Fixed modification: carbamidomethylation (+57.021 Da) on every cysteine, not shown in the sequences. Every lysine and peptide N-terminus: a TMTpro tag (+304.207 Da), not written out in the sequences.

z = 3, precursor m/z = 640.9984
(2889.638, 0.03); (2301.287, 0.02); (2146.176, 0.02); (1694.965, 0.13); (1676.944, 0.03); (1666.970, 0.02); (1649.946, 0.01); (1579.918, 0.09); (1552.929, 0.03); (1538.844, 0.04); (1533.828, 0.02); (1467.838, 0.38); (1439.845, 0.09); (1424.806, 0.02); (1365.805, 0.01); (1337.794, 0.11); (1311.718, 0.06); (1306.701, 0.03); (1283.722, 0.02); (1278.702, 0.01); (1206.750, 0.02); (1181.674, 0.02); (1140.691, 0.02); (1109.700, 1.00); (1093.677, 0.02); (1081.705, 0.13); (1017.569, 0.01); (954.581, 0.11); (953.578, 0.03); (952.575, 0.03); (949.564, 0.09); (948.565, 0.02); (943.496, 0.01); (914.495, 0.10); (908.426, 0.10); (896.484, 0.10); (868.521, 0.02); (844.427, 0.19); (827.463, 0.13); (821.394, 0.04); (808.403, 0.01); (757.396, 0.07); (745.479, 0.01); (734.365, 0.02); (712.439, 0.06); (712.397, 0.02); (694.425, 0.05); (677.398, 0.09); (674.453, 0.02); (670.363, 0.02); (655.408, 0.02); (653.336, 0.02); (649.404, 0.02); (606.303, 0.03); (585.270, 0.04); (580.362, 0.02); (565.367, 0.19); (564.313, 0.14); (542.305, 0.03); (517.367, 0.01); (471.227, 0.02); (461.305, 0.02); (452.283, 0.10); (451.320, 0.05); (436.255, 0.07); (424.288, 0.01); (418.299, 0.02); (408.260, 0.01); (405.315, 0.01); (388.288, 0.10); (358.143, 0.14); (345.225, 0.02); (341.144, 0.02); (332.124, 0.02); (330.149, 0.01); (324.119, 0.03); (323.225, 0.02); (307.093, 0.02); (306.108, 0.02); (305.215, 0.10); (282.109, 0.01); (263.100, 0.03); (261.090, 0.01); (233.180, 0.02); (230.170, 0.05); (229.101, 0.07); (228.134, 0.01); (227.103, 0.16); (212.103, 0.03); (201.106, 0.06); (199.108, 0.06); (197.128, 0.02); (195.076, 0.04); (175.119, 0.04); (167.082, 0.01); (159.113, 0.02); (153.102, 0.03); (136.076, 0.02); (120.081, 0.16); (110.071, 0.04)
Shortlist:
#1 FLFDSVSSQNM[+15.9949]GLR (very high, 99%)
Modified residues: oxidation on M11 | Elemental formula: C78[13C]7H134N20[15N]2O26S | Theoretical neutral mass: 1919.9736 Da | Explained intensity: 26% | Bond coverage: 11 of 13 | Measured neutral mass: 1919.973 Da
Peak labels:
* 120.08 = immonium F
* 175.12 = y(1)
* 305.22 = tag ion
* 345.23 = y(3)
* 424.29 = a(1)
* 452.28 = b(1)
* 542.31 = y(5)-CH4SO
* 565.37 = b(2)
* 606.30 = y(5)
* 670.36 = y(6)-CH4SO
* 694.43 = b(3)-H2O
* 712.44 = b(3)
* 734.37 = y(6)
* 757.40 = y(7)-CH4SO
* 821.39 = y(7)
* 827.46 = b(4)
* 844.43 = y(8)-CH4SO
* 896.48 = b(5)-H2O
* 908.43 = y(8)
* 914.50 = b(5)
* 943.50 = y(9)-CH4SO

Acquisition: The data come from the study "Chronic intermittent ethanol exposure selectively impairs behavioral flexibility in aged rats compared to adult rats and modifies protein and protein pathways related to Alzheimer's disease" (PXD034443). This one is from Rattus norvegicus. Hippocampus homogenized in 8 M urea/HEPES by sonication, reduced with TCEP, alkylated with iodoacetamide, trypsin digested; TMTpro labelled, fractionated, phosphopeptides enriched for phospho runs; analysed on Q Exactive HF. The sample: material: hippocampus; time: young adult (8 weeks old at start); tmt mix: ethanol gavage and water gavage rats; fraction: 15. Digestion protease: trypsin. Acquisition was done on Q Exactive HF.